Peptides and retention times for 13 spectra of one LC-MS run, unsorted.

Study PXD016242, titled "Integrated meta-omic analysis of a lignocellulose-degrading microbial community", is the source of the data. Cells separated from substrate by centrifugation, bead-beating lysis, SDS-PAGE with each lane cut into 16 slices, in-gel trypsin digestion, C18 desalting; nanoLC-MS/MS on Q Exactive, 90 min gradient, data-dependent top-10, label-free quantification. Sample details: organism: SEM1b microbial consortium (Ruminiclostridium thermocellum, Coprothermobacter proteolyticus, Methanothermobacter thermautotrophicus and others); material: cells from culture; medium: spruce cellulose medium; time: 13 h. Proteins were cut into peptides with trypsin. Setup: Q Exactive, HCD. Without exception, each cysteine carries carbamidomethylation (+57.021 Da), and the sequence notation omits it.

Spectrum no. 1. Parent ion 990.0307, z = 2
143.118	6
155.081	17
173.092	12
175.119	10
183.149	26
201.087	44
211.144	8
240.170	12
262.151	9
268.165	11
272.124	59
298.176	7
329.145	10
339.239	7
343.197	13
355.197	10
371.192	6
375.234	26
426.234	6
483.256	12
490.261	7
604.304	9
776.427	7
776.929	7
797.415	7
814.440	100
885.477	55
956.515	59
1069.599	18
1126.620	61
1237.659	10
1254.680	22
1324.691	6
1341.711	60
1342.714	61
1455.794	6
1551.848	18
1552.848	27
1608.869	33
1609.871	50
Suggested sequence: AEAVGPISQGLAAPINDLSR, probability 0.99
Fragment matches:
175.119: y1
262.151: y2
375.234: y3
490.261: y4
604.304: y5
814.440: y7
885.477: y8
956.515: y9
1069.599: y10
1126.620: y11
1254.680: y12
1341.711: y13
1551.848: y15
776.427: y15^2
1608.869: y16
201.087: b2
272.124: b3
371.192: b4
797.415: y7-NH3
1237.659: y12-NH3
1324.691: y13-NH3
173.092: a2
343.197: a4
155.081: internal-GP
183.149: internal-PI-CO
211.144: internal-PI
268.165: internal-GPI
298.176: internal-PIS
355.197: internal-GPIS
426.234: internal-PISQ
483.256: internal-PISQG
776.929: y15^2+i
1342.714: y13+i
1552.848: y15+i
1609.871: y16+i
tR = 36.8 min

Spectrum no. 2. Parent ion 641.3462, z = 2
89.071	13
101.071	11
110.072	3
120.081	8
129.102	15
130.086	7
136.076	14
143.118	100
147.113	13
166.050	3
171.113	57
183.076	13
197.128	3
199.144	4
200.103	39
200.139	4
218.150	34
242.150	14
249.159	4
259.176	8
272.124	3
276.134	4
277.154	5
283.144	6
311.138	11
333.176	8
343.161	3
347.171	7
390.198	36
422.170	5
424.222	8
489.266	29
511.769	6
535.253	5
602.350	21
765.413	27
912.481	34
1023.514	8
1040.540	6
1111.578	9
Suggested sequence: GIAQFYLVGDAK, probability 0.99
Fragment matches:
147.113: y1
218.150: y2
333.176: y3
390.198: y4
489.266: y5
602.350: y6
765.413: y7
912.481: y8
1040.540: y9
1111.578: y10
171.113: b2
242.150: b3
129.102: y1-H2O
130.086: y1-NH3
200.139: y2-H2O
1023.514: y9-NH3
511.769: y9-H2O^2
143.118: a2
200.103: internal-AQ
249.159: internal-YL-CO
272.124: internal-VGD
276.134: internal-QF
277.154: internal-YL
283.144: internal-FY-CO
311.138: internal-FY
343.161: internal-VGDA
347.171: internal-AQF
424.222: internal-FYL
101.071: immonium Q
120.081: immonium F
136.076: immonium Y
tR = 31.7 min

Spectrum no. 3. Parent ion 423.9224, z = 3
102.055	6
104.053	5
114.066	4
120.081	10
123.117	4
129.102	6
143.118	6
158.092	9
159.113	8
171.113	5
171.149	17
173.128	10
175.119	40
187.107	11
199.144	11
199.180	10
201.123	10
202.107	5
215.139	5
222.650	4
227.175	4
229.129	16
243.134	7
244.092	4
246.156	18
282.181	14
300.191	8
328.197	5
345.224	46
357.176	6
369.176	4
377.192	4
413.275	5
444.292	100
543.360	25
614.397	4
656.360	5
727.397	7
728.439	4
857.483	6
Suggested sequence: VSIIENAVVVAR, probability 0.99
Fragment matches:
175.119: y1
246.156: y2
345.224: y3
444.292: y4
222.650: y4^2
543.360: y5
614.397: y6
728.439: y7
857.483: y8
187.107: b2
300.191: b3
413.275: b4
656.360: b6
727.397: b7
158.092: y1-NH3
229.129: y2-NH3
328.197: y3-NH3
282.181: b3-H2O
159.113: a2
143.118: internal-AV-CO
171.113: internal-AV
171.149: internal-VV-CO
173.128: internal-SI-CO
199.144: internal-VV
199.180: internal-II-CO
201.123: internal-SI
215.139: internal-IE-CO
227.175: internal-II
243.134: internal-IE
244.092: internal-EN
357.176: internal-IEN
102.055: immonium E
tR = 27.5 min

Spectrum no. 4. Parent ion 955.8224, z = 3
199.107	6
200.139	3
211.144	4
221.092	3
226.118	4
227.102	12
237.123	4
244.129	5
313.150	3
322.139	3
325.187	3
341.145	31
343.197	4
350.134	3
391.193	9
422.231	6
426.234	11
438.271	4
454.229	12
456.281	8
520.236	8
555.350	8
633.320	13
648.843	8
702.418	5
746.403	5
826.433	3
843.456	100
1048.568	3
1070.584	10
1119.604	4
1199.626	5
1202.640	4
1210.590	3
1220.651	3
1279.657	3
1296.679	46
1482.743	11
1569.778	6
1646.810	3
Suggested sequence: VDKIVFSSTAATYGEPENIPILETDR, probability 0.99
Fragment matches:
391.193: y3
520.236: y4
633.320: y5
746.403: y6
843.456: y7
422.231: y7^2
1070.584: y9
1199.626: y10
1296.679: y11
648.843: y11^2
1482.743: y13
343.197: b3
456.281: b4
555.350: b5
702.418: b6
1048.568: b10
1119.604: b11
1220.651: b12
1569.778: b15
826.433: y7-NH3
1279.657: y11-NH3
325.187: b3-H2O
438.271: b4-H2O
1202.640: b12-H2O
199.107: internal-EP-CO
211.144: internal-IP
221.092: internal-YG
227.102: internal-EP
244.129: internal-DK
322.139: internal-FSS
341.145: internal-PEN
350.134: internal-YGE
454.229: internal-PENI
tR = 39.3 min

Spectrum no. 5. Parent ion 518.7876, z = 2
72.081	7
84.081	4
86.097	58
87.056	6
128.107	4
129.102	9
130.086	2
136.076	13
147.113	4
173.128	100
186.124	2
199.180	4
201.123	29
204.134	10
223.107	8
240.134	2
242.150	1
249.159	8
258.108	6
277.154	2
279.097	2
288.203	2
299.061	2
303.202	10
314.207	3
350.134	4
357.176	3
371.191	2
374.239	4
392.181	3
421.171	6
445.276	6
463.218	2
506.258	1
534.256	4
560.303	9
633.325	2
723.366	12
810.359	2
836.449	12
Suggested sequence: SILYDAAVGK, probability 0.99
Fragment matches:
147.113: y1
204.134: y2
303.202: y3
374.239: y4
445.276: y5
560.303: y6
723.366: y7
836.449: y8
201.123: b2
314.207: b3
129.102: y1-H2O
130.086: y1-NH3
186.124: y2-H2O
173.128: a2
242.150: internal-AAV
249.159: internal-LY-CO
258.108: internal-DAA
277.154: internal-LY
279.097: internal-YD
350.134: internal-YDA
357.176: internal-DAAV
392.181: internal-LYD
421.171: internal-YDAA
463.218: internal-LYDA
72.081: immonium V
84.081: immonium K-NH3
86.097: immonium L/I
136.076: immonium Y
tR = 19.8 min

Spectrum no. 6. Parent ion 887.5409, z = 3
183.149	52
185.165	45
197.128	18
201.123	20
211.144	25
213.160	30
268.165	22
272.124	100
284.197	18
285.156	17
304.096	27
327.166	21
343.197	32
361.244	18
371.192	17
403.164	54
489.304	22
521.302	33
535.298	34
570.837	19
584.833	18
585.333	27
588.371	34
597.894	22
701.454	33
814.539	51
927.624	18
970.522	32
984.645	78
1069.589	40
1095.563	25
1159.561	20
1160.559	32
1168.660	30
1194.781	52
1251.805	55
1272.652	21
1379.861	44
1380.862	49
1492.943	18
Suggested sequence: VGDVKDKDIVVIGAGPIGILLVQTLK, probability 0.99
Fragment matches:
361.244: y3
489.304: y4
588.371: y5
701.454: y6
814.539: y7
927.624: y8
984.645: y9
1194.781: y11
597.894: y11^2
1251.805: y12
1379.861: y14
1492.943: y15
272.124: b3
371.192: b4
970.522: b9
1069.589: b10
535.298: b10^2
1168.660: b11
584.833: b11^2
343.197: a4
183.149: internal-PI-CO
185.165: internal-IV-CO
211.144: internal-PI
213.160: internal-IV
268.165: internal-GPI
284.197: internal-IGI
1380.862: y14+i
tR = 54.2 min

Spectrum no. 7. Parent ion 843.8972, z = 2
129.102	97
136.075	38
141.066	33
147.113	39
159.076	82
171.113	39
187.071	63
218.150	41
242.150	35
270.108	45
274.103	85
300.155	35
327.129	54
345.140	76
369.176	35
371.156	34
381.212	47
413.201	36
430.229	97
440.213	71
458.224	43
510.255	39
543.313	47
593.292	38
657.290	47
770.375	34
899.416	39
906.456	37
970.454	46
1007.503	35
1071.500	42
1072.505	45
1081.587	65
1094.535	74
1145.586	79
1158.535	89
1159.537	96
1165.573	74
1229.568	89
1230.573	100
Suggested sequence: ASEGLASTAEIM(ox)EYAK, probability 0.99
Fragment matches:
147.113: y1
218.150: y2
381.212: y3
510.255: y4
657.290: y5
770.375: y6
899.416: y7
970.454: y8
1071.500: y9
1158.535: y10
1229.568: y11
159.076: b2
345.140: b4
458.224: b5
129.102: y1-H2O
593.292: y5-CH4SO
906.456: y8-CH4SO
1007.503: y9-CH4SO
1094.535: y10-CH4SO
1165.573: y11-CH4SO
141.066: b2-H2O
270.108: b3-H2O
327.129: b4-H2O
440.213: b5-H2O
1159.537: b12-H2O
430.229: a5
171.113: internal-GL
187.071: internal-EG
242.150: internal-GLA
274.103: internal-SEG
300.155: internal-EGL
136.075: immonium Y
1072.505: y9+i
1230.573: y11+i
tR = 22.2 min

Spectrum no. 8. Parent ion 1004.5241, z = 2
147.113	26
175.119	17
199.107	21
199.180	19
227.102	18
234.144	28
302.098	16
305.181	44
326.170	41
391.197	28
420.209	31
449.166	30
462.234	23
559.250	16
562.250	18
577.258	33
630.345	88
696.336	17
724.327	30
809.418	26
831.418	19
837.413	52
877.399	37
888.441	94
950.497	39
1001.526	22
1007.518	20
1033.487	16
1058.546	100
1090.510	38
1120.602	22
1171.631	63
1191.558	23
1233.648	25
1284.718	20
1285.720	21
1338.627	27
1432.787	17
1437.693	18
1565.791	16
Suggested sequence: KFDADFIIGIGGGSPLDASK, probability 0.99
Fragment matches:
147.113: y1
234.144: y2
305.181: y3
420.209: y4
630.345: y6
831.418: y9
888.441: y10
1001.526: y11
1058.546: y12
1171.631: y13
1284.718: y14
391.197: b3
462.234: b4
577.258: b5
724.327: b6
837.413: b7
950.497: b8
1007.518: b9
1120.602: b10
559.250: b5-H2O
696.336: a6
809.418: a7
302.098: internal-DAD
326.170: internal-PLD
449.166: internal-FDAD
1285.720: y14+i
tR = 41.9 min

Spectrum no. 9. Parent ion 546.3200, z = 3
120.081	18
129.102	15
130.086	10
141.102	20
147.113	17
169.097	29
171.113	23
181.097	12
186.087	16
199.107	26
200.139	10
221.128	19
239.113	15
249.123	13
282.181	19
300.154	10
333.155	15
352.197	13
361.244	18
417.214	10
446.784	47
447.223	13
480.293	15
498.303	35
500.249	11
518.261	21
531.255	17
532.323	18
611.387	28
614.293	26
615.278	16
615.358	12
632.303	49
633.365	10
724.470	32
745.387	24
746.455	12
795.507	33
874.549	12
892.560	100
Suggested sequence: TPTFANIPALLHTLK, probability 0.95
Fragment matches:
147.113: y1
361.244: y3
498.303: y4
611.387: y5
724.470: y6
795.507: y7
892.560: y8
446.784: y8^2
199.107: b2
300.154: b3
447.223: b4
518.261: b5
632.303: b6
745.387: b7
129.102: y1-H2O
130.086: y1-NH3
480.293: y4-H2O
874.549: y8-H2O
181.097: b2-H2O
500.249: b5-H2O
614.293: b6-H2O
615.278: b6-NH3
171.113: a2
141.102: internal-PA-CO
169.097: internal-PA
186.087: internal-AN
221.128: internal-TF-CO
239.113: internal-HT
249.123: internal-TF
282.181: internal-IPA
333.155: internal-FAN
352.197: internal-LHT
417.214: internal-PTFA
531.255: internal-PTFAN
532.323: internal-PALLH
120.081: immonium F
tR = 39.9 min

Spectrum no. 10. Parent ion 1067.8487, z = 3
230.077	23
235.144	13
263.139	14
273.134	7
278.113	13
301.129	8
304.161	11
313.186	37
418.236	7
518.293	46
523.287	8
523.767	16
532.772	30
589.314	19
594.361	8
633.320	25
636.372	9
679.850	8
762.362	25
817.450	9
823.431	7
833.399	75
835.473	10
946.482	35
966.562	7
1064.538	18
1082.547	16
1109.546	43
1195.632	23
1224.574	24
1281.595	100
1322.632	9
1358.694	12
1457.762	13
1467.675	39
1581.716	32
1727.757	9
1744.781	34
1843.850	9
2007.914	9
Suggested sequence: NDPSKPLAGTTIYVYNWGDYIAEDTIER, probability 0.99
Fragment matches:
304.161: y2
518.293: y4
633.320: y5
762.362: y6
833.399: y7
946.482: y8
1109.546: y9
1224.574: y10
1281.595: y11
1467.675: y12
1581.716: y13
1744.781: y14
1843.850: y15
230.077: b2
823.431: b8
1082.547: b11
1195.632: b12
1358.694: b13
679.850: b13^2
1457.762: b14
1727.757: y14-NH3
1064.538: b11-H2O
532.772: b11-H2O^2
589.314: b12-H2O^2
235.144: internal-YV-CO
263.139: internal-YV
273.134: internal-NW-CO
278.113: internal-YN
301.129: internal-NW
313.186: internal-PSK
594.361: internal-PSKPLA
tR = 50.4 min

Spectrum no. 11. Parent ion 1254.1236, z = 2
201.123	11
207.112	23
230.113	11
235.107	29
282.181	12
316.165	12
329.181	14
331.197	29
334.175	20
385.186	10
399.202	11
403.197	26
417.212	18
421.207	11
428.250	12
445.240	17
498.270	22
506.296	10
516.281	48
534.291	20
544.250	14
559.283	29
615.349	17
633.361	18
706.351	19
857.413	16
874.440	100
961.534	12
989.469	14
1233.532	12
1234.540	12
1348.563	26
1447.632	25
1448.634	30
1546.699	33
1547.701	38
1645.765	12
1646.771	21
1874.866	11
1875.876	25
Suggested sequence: SFVSLVTQVVVDEDDPAFNNPSK, probability 0.99
Fragment matches:
331.197: y3
445.240: y4
559.283: y5
706.351: y6
874.440: y8
989.469: y9
1233.532: y11
1348.563: y12
1447.632: y13
1546.699: y14
1645.765: y15
1874.866: y17
235.107: b2
334.175: b3
421.207: b4
534.291: b5
633.361: b6
961.534: b9
857.413: y8-NH3
316.165: b3-H2O
403.197: b4-H2O
516.281: b5-H2O
615.349: b6-H2O
207.112: a2
506.296: a5
201.123: internal-SL
230.113: internal-TQ
329.181: internal-VTQ
428.250: internal-VTQV
544.250: internal-PAFNN
1234.540: y11+i
1448.634: y13+i
1547.701: y14+i
1646.771: y15+i
tR = 56.3 min

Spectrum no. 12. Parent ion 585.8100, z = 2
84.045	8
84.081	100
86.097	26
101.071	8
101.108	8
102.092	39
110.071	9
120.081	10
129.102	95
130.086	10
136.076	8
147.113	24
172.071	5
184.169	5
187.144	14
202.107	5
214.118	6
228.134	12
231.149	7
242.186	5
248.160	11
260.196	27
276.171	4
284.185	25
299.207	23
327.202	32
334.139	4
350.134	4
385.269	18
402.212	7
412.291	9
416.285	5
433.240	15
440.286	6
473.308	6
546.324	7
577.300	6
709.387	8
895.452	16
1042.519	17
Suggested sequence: KFGEYIGQTK, probability 0.99
Fragment matches:
147.113: y1
248.160: y2
433.240: y4
546.324: y5
709.387: y6
895.452: y8
1042.519: y9
276.171: b2
129.102: y1-H2O
130.086: y1-NH3
101.108: a1
577.300: precursor-NH3^2
334.139: internal-FGE
350.134: internal-GEY
84.045: immonium E-H2O
84.081: immonium K-NH3
86.097: immonium L/I
101.071: immonium Q
120.081: immonium F
136.076: immonium Y
tR = 13.0 min

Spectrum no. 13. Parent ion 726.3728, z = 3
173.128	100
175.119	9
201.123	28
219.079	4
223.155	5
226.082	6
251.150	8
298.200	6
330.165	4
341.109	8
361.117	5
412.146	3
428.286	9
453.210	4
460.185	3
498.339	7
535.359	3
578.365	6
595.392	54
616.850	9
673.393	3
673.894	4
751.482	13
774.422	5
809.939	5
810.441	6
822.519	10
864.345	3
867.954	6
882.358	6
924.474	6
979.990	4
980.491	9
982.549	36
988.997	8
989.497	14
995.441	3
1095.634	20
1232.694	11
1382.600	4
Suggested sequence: TVENDASDLHICAGVPPIIR, probability 0.99
Fragment matches:
175.119: y1
498.339: y4
595.392: y5
298.200: y5^2
751.482: y7
822.519: y8
982.549: y9
1095.634: y10
1232.694: y11
616.850: y11^2
673.393: y12^2
774.422: y14^2
809.939: y15^2
924.474: y17^2
988.997: y18^2
201.123: b2
330.165: b3
578.365: y5-NH3
979.990: y18-H2O^2
980.491: y18-NH3^2
173.128: a2
223.155: internal-LH-CO
251.150: internal-LH
453.210: internal-SDLH
673.894: y12^2+i
810.441: y15^2+i
989.497: y18^2+i
tR = 31.5 min